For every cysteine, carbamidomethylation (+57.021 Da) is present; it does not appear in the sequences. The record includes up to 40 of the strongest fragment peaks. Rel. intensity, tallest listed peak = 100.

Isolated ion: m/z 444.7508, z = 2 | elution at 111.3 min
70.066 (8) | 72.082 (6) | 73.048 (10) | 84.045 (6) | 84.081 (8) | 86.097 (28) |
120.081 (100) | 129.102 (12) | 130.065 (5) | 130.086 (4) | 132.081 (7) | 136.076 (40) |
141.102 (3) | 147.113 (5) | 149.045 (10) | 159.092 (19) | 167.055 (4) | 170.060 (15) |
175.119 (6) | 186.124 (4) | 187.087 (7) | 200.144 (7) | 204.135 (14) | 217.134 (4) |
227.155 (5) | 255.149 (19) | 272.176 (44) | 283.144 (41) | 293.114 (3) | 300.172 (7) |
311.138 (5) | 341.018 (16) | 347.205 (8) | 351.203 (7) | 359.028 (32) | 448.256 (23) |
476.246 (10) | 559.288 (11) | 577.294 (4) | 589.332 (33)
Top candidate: WILEATR (prob. 99%)
Chemical formula: C41H65N11O11; Theoretical neutral mass: 887.4865 Da; Precursor mass error: +0.6 ppm; Protein match: Small ribosomal subunit protein uS7 (rpsG, P66609); Position in protein: 102-108; Neutral mass: 887.487 Da
Assigned peaks: y1+ (175.119), y3+ (347.205), y4+ (476.246), y5+ (589.332), b2+ (300.172), a2+ (272.176), imm E-H2O (84.045), imm L/I (86.097), imm W (159.092)

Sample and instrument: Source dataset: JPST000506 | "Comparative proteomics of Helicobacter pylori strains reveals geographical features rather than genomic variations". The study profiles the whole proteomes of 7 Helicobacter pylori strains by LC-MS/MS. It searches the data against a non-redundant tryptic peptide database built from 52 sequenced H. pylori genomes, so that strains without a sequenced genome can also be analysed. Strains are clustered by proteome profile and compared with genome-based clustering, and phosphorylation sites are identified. Sample details: organism: Helicobacter pylori. The digesting enzyme was trypsin.